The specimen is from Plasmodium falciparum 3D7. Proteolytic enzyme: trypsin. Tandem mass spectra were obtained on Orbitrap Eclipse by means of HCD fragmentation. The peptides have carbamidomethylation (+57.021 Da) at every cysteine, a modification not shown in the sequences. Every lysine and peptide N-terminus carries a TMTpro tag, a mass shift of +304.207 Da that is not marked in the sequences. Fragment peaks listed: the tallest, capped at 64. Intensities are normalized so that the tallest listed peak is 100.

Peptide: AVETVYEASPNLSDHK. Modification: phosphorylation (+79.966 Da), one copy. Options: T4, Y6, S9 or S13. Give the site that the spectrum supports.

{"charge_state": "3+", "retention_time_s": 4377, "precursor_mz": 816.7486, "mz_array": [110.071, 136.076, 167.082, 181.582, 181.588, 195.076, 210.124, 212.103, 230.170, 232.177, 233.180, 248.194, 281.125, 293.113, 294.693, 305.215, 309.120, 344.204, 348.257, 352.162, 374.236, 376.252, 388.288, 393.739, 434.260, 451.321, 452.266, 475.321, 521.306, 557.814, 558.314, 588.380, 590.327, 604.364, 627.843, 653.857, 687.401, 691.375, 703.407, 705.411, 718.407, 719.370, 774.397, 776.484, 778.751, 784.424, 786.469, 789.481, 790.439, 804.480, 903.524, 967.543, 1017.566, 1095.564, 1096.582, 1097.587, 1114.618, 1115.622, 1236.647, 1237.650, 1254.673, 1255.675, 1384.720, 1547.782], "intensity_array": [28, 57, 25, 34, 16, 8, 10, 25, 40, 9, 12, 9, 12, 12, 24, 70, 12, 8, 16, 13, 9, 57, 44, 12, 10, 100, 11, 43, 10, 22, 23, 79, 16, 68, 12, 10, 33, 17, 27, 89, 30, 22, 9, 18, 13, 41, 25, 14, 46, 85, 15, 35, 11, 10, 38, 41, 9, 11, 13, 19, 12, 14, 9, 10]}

When tested against b6 at 967.543 and b7 at 1096.582, the placement at S9 holds and the placement at Y6 does not. The assignment to S9 agrees with y7++ at 557.814, y4 at 790.439 and y5 at 903.524, while the assignment to S13 does not. The assignment to S9 agrees with b4 at 705.411, b5 at 804.480 and b7 at 1096.582, while the assignment to T4 does not. The peptide is AVETVYEAS(+79.97)PNLSDHK, with the modification on S9.

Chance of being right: 0.99
Peaks accounted for: Imm-H 110.071 | Imm-Y 136.076 | int PN 212.103 | int YE 293.113 | y2++ 294.693 | cleaved tag 305.215 | a1 348.257 | b1 376.252 | y1 451.321 | y5++ 452.266 | b2 475.321 | y7++ 557.814 | y7++ isotope 558.314 | y2 588.380 | b3 604.364 | y9-H3PO4++ 627.843 | b4-H2O 687.401 | y3 703.407 | b4 705.411 | a5 776.484 | b5-H2O 786.469 | y4 790.439 | b5 804.480 | y5 903.524 | b6 967.543 | y6 1017.566 | b7 1096.582 | y7-NH3 1097.587 | y7 1114.618 | y7 isotope 1115.622 | b9-H3PO4 1236.647 | b9-H3PO4 isotope 1237.650 | y9-H3PO4 1254.673 | y9-H3PO4 isotope 1255.675